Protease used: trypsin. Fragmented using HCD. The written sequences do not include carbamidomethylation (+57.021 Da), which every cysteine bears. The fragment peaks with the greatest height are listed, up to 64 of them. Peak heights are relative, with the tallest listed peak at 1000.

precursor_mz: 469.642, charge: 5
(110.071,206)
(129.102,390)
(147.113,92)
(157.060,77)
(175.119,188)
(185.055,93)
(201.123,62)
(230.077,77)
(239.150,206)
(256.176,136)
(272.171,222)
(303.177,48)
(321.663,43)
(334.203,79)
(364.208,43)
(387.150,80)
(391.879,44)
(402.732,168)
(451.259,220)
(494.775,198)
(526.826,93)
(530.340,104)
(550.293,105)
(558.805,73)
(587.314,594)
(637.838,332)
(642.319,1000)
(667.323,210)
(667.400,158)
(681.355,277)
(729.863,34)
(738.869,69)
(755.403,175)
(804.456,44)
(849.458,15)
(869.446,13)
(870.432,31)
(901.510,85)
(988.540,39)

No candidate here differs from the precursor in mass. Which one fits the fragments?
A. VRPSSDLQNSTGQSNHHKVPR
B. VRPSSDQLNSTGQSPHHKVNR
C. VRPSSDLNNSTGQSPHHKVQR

Choose C, VRPSSDLNNSTGQSPHHKVQR.

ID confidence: very high
What each peak is:
175.119,y1 +R
303.177,y2 +Q
530.340,y4 +KV
667.400,y5 +H
334.203,y5^2
804.456,y6 +H
402.732,y6^2
901.510,y7 +P
451.259,y7^2
988.540,y8 +S
494.775,y8^2
558.805,y9^2 +Q
587.314,y10^2 +G
391.879,y10^3
637.838,y11^2 +T
681.355,y12^2 +S
256.176,b2 +VR
642.319,b6
321.663,b6^2
755.403,b7 +L
869.446,b8 +N
550.293,y9-NH3^2
729.863,y13-NH3^2
239.150,b2-NH3
387.150,int(PSSD)
110.071,imm H